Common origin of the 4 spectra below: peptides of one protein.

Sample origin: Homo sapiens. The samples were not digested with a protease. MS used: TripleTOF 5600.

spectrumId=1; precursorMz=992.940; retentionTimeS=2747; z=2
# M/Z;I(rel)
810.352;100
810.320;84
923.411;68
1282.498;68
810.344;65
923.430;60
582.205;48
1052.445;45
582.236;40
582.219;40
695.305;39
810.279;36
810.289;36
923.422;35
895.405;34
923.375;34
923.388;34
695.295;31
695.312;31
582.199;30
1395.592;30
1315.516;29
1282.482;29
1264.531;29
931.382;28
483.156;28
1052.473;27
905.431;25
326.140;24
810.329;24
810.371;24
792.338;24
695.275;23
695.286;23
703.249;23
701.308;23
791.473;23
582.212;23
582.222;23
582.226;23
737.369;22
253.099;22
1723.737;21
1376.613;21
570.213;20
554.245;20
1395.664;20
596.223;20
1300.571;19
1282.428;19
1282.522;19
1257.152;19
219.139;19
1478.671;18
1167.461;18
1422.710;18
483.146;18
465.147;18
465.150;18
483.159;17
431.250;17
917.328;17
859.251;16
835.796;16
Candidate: HDDDVIDIEDDLDDVIE
Confidence: 99%
Alternatives: none
Fragment assignments: b8 = 923.411; b11 = 1282.498; b9 = 1052.445; a8 = 895.405; b6 = 695.295; b12 = 1395.592; b7 = 810.329; b5 = 582.212; b2 = 253.099; b10 = 1167.461; b4 = 483.146; b4-H2O = 465.147

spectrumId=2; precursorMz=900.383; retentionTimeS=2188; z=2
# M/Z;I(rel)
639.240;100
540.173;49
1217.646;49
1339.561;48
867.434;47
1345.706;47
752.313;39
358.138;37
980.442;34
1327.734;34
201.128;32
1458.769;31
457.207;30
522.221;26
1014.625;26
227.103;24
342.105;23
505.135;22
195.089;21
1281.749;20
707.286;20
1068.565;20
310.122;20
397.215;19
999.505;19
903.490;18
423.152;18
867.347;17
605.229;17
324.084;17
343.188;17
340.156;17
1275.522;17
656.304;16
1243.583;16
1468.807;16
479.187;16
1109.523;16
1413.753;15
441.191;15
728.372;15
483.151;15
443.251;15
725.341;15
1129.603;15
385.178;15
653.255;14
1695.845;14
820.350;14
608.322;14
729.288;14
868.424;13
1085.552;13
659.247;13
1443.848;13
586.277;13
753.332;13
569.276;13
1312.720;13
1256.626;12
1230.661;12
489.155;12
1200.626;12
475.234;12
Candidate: GHDDDVIDIEDDLDDV
Confidence: 99%
Alternatives: none
Fragment assignments: b6 = 639.240; b5 = 540.173; b12 = 1339.561; b7 = 752.313; b9 = 980.442; b2 = 195.089; b3 = 310.122; b8 = 867.347; b10 = 1109.523; int. HDDD = 483.151; y7 = 820.350

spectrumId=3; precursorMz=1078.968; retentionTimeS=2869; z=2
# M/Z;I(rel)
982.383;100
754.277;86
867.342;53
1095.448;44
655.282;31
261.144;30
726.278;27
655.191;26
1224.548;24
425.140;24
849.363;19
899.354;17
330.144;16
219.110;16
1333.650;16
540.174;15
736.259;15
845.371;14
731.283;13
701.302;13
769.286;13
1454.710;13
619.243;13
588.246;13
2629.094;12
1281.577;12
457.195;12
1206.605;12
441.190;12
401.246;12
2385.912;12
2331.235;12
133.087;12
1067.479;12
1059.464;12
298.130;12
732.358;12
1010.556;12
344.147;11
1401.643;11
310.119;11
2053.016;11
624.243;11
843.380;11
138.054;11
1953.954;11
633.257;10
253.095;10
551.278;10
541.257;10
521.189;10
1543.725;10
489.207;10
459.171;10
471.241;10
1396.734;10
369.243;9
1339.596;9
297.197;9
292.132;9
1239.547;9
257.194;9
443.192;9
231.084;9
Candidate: DGHDDDVIDIEDDLDDVIE
Confidence: 99%
Alternatives: none
Fragment assignments: b9 = 982.383; b7 = 754.277; b8 = 867.342; b10 = 1095.448; y2 = 261.144; a7 = 726.278; b6 = 655.191; b11 = 1224.548; b4 = 425.140; b8-H2O = 849.363; b16(2+) = 899.354; b5 = 540.174; b7-H2O = 736.259; a10 = 1067.479; int. DDL = 344.147; b3 = 310.119; int. HD = 253.095; int. DDLD = 459.171; int. IDIE = 471.241

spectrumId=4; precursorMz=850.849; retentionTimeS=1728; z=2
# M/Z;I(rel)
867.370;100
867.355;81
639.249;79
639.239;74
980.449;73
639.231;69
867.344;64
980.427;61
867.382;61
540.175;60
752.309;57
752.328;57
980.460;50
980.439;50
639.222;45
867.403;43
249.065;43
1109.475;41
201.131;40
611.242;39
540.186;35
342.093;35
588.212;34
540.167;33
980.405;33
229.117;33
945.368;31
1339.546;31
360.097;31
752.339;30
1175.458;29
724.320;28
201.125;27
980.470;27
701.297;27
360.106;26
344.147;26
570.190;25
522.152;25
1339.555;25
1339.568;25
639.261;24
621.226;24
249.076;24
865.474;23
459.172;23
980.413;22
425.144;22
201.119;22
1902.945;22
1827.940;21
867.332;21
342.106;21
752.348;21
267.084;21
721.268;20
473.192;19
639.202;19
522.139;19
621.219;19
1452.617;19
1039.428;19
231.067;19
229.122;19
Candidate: GHDDDVIDIEDDLDD
Confidence: 99%
Alternatives: none
Fragment assignments: b6 = 639.239; b8 = 867.344; b9 = 980.427; b7 = 752.328; b10 = 1109.475; a6 = 611.242; int. EDD-H2O = 342.093; b5 = 540.167; b12 = 1339.546; a7 = 724.320; int. EDD = 360.106; y3-H2O = 344.147; b5-H2O = 522.152; b6-H2O = 621.226; y2 = 249.076; y4-H2O = 459.172; b4 = 425.144; y6 = 721.268; int. DIED = 473.192; b13 = 1452.617; y2-H2O = 231.067

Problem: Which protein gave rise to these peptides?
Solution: Calnexin (CANX, P27824).

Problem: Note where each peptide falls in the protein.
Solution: DGHDDDVIDIEDDLDDVIE (22-40), GHDDDVIDIEDDLDD (23-37), GHDDDVIDIEDDLDDV (23-38), HDDDVIDIEDDLDDVIE (24-40).

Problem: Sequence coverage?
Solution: 19 of 592 residues; coverage 3%.